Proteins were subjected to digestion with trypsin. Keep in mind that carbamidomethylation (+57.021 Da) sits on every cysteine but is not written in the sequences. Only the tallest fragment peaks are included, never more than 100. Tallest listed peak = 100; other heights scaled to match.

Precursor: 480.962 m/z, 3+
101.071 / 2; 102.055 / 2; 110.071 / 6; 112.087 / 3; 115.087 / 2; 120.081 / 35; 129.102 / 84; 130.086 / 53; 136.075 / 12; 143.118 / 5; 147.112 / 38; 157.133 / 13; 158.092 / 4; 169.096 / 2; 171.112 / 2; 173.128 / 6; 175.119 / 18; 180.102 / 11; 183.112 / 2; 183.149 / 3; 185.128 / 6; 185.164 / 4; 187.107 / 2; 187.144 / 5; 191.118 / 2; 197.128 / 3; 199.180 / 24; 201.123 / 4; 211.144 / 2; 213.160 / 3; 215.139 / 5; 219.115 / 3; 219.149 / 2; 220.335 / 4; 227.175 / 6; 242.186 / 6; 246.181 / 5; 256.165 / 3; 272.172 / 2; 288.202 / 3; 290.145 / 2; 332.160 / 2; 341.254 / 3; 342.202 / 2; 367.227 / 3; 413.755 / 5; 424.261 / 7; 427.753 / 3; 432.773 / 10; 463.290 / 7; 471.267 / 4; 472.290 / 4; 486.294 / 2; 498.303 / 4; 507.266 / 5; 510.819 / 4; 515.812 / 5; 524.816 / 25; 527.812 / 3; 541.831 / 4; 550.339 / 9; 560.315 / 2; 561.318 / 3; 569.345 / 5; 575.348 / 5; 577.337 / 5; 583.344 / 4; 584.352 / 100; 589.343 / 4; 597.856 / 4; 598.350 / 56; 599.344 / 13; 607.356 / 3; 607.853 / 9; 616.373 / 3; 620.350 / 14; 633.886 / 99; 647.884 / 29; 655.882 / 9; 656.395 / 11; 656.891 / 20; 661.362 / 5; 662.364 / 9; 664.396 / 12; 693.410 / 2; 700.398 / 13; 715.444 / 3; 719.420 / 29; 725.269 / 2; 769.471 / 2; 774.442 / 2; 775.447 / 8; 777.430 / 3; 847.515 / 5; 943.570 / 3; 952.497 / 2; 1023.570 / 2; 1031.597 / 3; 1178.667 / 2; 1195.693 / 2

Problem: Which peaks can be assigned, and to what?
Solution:
112.09 → R-NH3 immonium
120.08 → F immonium
129.10 → y1-H2O
130.09 → y1-NH3
147.11 → y1
197.13 → y3 2+
199.18 → a2
227.18 → b2
246.18 → y2
332.16 → int. PSF
342.20 → b3
367.23 → y9 3+
424.26 → b7-NH3 2+
432.77 → b7 2+
472.29 → y8 2+
498.30 → b4
515.81 → b9-H2O 2+
524.82 → b9 2+
541.83 → y9-NH3 2+
550.34 → y9 2+
577.34 → y5
589.34 → b10-H2O 2+
598.35 → b10 2+
599.34 → y10-NH3 2+
607.85 → y10 2+
647.88 → b11 2+
655.88 → y11-NH3 2+
664.40 → y11 2+
847.52 → b7-NH3
943.57 → y8
1031.60 → b9-NH3
1178.67 → b10-NH3
1195.69 → b10

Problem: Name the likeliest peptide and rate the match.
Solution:
1. LIDRPLRPSFVK: 0.99